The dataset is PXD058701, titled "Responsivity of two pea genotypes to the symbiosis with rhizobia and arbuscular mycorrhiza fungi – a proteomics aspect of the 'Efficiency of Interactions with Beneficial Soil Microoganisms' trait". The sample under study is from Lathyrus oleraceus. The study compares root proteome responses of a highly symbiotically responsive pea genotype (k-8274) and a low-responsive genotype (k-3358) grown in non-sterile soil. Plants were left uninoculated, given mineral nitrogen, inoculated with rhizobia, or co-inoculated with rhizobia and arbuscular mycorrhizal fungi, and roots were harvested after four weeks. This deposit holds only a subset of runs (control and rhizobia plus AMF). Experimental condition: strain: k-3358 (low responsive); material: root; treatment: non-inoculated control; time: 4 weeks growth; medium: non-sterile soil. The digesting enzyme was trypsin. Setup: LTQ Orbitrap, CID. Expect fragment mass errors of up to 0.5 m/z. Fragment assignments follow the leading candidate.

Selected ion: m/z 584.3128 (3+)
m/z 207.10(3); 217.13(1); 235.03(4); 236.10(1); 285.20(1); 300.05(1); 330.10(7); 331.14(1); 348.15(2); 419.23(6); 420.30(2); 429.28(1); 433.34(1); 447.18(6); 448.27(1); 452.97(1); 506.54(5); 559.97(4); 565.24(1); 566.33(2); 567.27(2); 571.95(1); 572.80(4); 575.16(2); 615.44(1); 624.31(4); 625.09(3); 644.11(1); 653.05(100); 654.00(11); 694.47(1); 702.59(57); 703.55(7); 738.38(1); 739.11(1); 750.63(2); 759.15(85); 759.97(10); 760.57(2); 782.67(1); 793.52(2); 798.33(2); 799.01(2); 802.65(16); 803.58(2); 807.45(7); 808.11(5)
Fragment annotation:
  559.97 y11^2
  624.31 y12^2 +E
  653.05 y13^2 +G
  702.59 y14^2 +V
  759.15 y15^2 +L
  802.65 y16^2 +S
  235.03 b2 +FS
  348.15 b3 +L
  447.18 b4 +V
  330.10 b3-H2O
  207.10 a2
  419.23 a4
  448.27 b4 M+1
Ranked matches:
1) FSLVGEVDTAAIDKSAK [confident]
Modified residues: none
Bond coverage: 6 of 16
Source protein: Uncharacterized protein (KIW84_043896, A0A9D4XIS5)
Species: Pisum sativum
Measured neutral mass: 1749.917 Da
Residues the ladder does not order: V7-K17